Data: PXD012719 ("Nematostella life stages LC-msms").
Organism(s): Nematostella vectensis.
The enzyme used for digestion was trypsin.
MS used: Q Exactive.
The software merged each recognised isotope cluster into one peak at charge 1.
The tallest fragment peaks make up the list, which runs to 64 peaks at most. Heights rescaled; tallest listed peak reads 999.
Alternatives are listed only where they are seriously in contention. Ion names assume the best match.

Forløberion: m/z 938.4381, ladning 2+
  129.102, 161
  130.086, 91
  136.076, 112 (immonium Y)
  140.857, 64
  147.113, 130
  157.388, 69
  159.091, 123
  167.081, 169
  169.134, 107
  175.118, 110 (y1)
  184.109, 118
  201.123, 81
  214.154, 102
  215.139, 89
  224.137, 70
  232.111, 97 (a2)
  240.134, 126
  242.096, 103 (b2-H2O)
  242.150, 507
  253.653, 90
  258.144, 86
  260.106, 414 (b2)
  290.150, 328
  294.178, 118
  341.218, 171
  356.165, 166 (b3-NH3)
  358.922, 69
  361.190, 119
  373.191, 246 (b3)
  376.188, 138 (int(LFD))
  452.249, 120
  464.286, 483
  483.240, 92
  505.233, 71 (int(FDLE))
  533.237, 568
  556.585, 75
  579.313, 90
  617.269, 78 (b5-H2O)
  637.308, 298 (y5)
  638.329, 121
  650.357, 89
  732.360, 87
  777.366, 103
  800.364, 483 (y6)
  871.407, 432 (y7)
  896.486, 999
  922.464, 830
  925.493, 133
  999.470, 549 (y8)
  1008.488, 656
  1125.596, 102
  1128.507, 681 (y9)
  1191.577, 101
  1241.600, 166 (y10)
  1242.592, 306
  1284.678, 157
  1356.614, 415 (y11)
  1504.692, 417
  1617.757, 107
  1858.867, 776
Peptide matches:
- QMLFDLEQAYNSFNR (firm)
Mods: none
Calculated monoisotopic mass: 1874.8621 Da
Error: -0.3 ppm
Intensity explained: 33%
Backbone bonds with an ion: 10 of 14
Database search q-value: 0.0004
Protein: Vacuolar protein sorting-associated protein 28 homolog (NEMVEDRAFT_v1g95909, A7RWG8)
Residues: 188-202
Stretches of unproven order: Q1-M2, N11-N14